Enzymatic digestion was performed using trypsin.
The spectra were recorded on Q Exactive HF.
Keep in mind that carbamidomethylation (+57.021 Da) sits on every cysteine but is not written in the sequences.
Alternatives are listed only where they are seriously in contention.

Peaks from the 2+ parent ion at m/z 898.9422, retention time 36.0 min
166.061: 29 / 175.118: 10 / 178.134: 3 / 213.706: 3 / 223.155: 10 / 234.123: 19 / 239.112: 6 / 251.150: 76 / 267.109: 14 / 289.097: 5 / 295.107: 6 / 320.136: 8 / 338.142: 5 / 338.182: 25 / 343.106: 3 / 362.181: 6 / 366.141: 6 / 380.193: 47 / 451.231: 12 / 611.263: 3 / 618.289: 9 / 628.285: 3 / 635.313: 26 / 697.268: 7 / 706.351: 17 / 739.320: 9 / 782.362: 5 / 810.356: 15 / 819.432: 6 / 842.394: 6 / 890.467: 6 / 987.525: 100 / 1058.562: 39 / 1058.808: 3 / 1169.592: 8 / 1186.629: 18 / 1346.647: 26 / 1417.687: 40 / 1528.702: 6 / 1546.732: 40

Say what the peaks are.
y1 175.118, y2 338.182, y5 635.313, y6 706.351, y7 819.432, y8 890.467, y9 987.525, y10 1058.562, y11 1186.629, y12 1346.647, y13 1417.687, y14 1546.732, y15++ 842.394, b2 251.150, b3 380.193, b4 451.231, b5 611.263, b6 739.320, b7 810.356, y5-NH3 618.289, y11-NH3 1169.592, b3-H2O 362.181, a2 223.155, a7 782.362, int(HE-CO) 239.112, int(HE) 267.109, int(CQ) 289.097, int(HEA-H2O) 320.136, int(HEA) 338.142

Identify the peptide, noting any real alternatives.
1) IHEACQAPALAPAEYR (99%)

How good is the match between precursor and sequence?
From the calculated m/z, 898.9411, an error of +1.3 ppm follows.